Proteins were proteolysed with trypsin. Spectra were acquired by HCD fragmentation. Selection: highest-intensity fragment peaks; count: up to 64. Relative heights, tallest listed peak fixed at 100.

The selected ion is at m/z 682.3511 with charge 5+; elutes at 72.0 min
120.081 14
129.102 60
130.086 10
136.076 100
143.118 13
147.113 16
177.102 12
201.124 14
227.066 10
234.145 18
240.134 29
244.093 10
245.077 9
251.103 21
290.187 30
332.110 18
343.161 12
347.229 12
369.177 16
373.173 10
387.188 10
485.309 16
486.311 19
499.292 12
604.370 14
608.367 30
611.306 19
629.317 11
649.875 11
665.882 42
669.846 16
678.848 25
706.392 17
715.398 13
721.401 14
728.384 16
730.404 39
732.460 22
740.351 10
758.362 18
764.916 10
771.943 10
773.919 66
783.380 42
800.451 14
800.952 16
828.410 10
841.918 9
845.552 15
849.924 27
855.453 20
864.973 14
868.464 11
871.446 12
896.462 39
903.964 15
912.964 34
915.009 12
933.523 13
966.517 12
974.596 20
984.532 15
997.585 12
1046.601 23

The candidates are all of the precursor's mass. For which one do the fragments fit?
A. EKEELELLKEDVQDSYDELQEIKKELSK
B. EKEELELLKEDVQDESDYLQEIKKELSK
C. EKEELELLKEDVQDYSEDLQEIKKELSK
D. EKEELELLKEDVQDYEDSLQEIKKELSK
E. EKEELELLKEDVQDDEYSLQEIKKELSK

Which one? C, EKEELELLKEDVQDYSEDLQEIKKELSK. b and y ions with a match: 19 for A, 18 for B, 21 for C, 19 for D and 18 for E.

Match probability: 99%
Peak labels: 129.10 [y1-18] | 130.09 [y1-17] | 136.08 [immonium Y] | 147.11 [y1] | 201.12 [internal LS] | 227.07 [internal ED-18] | 234.15 [y2] | 240.13 [b2-18] | 244.09 [internal QD] | 245.08 [internal ED] | 251.10 [internal YS] | 332.11 [internal SED] | 343.16 [internal DVQ] | 347.23 [y3] | 369.18 [b3-18] | 373.17 [internal KED] | 387.19 [b3] | 499.29 [internal QEIK] | 604.37 [y5] | 608.37 [y10^2] | 611.31 [b5-18] | 629.32 [b5] | 665.88 [y11^2] | 669.85 [b11-18^2] | 678.85 [b11^2] | 721.40 [y12-18^2] | 728.38 [b12^2] | 730.40 [y12^2] | 732.46 [y6] | 740.35 [b6-18] | 758.36 [b6] | 764.92 [y13-18^2] | 773.92 [y13^2] | 845.55 [y7] | 849.92 [b14^2] | 855.45 [y14^2] | 871.45 [b7] | 903.96 [y15-18^2] | 912.96 [y15^2] | 966.52 [b8-18] | 974.60 [y8] | 984.53 [b8]